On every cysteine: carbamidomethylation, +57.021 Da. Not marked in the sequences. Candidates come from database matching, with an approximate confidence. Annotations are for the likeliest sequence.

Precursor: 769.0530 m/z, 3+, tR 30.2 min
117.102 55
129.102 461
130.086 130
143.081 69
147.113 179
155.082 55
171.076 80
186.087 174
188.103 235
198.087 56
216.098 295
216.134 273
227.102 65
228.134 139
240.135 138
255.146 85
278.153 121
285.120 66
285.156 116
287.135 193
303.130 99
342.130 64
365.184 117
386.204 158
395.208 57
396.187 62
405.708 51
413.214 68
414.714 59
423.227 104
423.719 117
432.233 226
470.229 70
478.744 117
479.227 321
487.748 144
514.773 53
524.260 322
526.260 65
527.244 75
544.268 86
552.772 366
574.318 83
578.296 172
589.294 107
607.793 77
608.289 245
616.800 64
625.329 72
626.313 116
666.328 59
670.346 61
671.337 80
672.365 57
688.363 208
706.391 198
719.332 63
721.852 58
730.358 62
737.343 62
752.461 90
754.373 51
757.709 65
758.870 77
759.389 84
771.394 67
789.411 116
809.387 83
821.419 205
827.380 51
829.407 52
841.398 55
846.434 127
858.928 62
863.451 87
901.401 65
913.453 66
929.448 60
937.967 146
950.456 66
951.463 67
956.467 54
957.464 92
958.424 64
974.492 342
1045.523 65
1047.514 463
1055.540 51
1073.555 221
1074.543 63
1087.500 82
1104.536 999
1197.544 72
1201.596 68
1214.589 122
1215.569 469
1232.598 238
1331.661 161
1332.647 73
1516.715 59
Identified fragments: 1104.536 = y10 | 1215.569 = y11-17 | 1047.514 = y9 | 129.102 = y1-18 | 552.772 = y10^2 | 974.492 = b10 | 524.260 = y9^2 | 479.227 = y4 | 216.098 = b2 | 216.134 = int SK | 608.289 = y11-17^2 | 1232.598 = y11 | 188.103 = a2 | 1073.555 = b11 | 688.363 = b7 | 821.419 = y7 | 706.391 = y6 | 287.135 = int TGQ | 147.113 = y1 | 186.087 = int GQ | 578.296 = y5 | 1331.661 = y12 | 386.204 = b8-18^2 | 937.967 = y18^2 | 487.748 = b10^2 | 228.134 = int QV | 130.086 = y1-17 | 846.434 = b9 | 1214.589 = y11-18 | 278.153 = y2 | 478.744 = b10-18^2 | 423.719 = b9^2 | 365.184 = y3 | 285.156 = int GQV | 789.411 = b8 | 589.294 = b6 | 303.130 = b3 | 957.464 = b10-17 | 1087.500 = y10-17 | 671.337 = b7-17 | 607.793 = y11-18^2 | 758.870 = y14^2 | 413.214 = b4-18 | 951.463 = y8 M+1 | 771.394 = b8-18 | 285.120 = b3-18 | 950.456 = y8 | 227.102 = int PE | 1045.523 = y20^2 | 616.800 = y11^2 | 342.130 = int PED | 730.358 = y13^2 | 858.928 = y16^2 | 670.346 = b7-18 | 929.448 = y18-17^2 | 414.714 = b9-18^2 | 666.328 = y12^2 | 721.852 = y13-17^2 | 395.208 = b8^2 | 198.087 = b2-18 | 155.082 = int GP | 829.407 = b9-17 | 1055.540 = b11-18
Shortlist: {"NTSKGTVTGQVQGPEDKVNSMK": 0.99}
PTMs: none; Bond coverage: 19 of 21; Protein match: Acylphosphatase-2 (ACYP2, P14621); Protein positions: 42-63; Taxon: Homo sapiens; Precursor neutral mass: 2304.137 Da

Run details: The sample derives from Homo sapiens. Conditions of this sample: clinical group: histologically normal; time: adult; material: spinal cord; extract: basic reversed-phase peptide fractionation; method: basic reversed-phase fractionation, LTQ Orbitrap Elite; fraction: 20. The peptides result from digestion with trypsin. Frag. method: HCD.